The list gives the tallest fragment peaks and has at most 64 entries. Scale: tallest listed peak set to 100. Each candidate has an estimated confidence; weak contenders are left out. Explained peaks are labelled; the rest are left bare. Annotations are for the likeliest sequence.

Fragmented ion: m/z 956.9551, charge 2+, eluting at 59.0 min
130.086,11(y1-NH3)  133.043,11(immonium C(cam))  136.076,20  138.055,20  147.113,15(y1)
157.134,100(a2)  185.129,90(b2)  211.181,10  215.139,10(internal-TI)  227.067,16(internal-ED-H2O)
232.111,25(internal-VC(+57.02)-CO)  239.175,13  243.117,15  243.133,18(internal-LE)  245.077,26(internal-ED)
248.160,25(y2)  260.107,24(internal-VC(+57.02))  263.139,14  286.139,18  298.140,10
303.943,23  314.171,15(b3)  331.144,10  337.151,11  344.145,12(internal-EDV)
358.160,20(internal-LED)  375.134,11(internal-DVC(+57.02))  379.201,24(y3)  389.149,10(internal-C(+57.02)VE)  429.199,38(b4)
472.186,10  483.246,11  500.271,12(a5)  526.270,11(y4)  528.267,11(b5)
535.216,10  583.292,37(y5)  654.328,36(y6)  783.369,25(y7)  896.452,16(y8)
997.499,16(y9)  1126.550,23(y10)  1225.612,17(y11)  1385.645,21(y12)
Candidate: ALEDVC(+57.02)VETIEAGFMTK 99%
Precursor mass error: -0.1 ppm; Intensity explained: 79%; Bond coverage: 15 of 16; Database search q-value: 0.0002; Protein: isocitrate dehydrogenase (NADP(+)) (IDH1, A0A9L0TM63); Organism: Equus caballus; Residues the ladder does not order: A1-L2

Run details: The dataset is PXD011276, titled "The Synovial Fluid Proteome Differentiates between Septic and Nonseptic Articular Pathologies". The material is from Equus caballus. Conditions of this sample: material: synovial fluid; health: osteochondrosis; extract: ProteoMiner low-abundance protein enrichment, on-bead tryptic digest. The peptides result from digestion with trypsin. Measurements were performed with Q Exactive as the instrument.